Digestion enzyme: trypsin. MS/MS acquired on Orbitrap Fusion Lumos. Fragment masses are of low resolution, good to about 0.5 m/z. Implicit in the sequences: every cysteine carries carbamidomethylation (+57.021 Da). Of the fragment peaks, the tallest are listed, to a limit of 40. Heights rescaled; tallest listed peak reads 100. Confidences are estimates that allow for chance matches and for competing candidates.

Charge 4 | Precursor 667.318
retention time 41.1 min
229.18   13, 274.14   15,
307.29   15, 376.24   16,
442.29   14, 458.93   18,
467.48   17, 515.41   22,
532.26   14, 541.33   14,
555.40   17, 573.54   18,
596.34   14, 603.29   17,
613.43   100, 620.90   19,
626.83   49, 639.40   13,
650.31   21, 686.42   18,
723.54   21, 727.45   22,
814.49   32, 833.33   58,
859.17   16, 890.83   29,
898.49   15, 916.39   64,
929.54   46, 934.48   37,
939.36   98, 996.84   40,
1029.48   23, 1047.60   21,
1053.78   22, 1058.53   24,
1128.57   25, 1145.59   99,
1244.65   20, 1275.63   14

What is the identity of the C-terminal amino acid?
Lysine, i.e. K.

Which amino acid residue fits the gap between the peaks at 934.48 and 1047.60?
The gap amounts to 113.12; the matching residue is leucine or isoleucine (L/I) at residue mass 113.08.

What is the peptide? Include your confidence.
MAAEEATETLVEFVSEDSNPQLQK (confident, 99%)

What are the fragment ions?
274.14: b3; 307.29: y5++; 532.26: b5; 573.54: y10++; 596.34: y5-NH3; 603.29: b6; 613.43: y5; 686.42: b7-H2O; 727.45: y6; 814.49: y7; 833.33: b8; 916.39: b9-H2O; 929.54: y8; 934.48: b9; 1029.48: b10-H2O; 1047.60: b10; 1058.53: y9; 1128.57: b11-H2O or y10-NH3; 1145.59: y10; 1244.65: y11; 1275.63: b12

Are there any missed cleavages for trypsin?
Zero missed sites.

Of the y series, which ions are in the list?
y5, y6, y7, y8, y9, y10 and y11.